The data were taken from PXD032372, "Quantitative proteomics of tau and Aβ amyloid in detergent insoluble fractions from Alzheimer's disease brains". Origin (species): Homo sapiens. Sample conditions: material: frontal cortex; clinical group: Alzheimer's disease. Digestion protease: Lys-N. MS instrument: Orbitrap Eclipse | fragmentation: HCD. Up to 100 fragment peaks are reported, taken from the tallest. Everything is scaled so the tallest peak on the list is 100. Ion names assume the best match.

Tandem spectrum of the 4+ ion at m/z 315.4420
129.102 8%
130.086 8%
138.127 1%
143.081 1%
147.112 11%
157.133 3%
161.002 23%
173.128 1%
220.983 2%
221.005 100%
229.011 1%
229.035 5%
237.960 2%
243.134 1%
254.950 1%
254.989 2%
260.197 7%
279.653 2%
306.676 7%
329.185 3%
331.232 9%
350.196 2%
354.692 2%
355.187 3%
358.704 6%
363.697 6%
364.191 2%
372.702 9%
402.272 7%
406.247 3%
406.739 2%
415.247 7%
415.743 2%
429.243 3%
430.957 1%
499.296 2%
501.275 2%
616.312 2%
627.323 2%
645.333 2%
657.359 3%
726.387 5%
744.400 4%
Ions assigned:
y1 +K 147.112
y2 +L 260.197
y3 +A 331.232
y4 +A 402.272
b4 501.275
b5++ +G 279.653
b6 +V 657.359
b6++ 329.185
b7 +S 744.400
b7++ 372.702
b8++ +L 429.243
y1-H2O 129.102
y1-NH3 130.086
b7-H2O 726.387
b7-H2O++ 363.697
b7-NH3++ 364.191
Putative IDs: {"KERSGVSLAALK": "99%"}
Mods: none; Chemical formula: C54H99N17O17; Monoisotopic mass: 1257.7405 Da; Mass error: -1.3 ppm; Intensity explained: 32%; Bond coverage: 8 of 11; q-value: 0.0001; Neutral mass: 1257.739 Da; Stretches of unproven order: K1-S4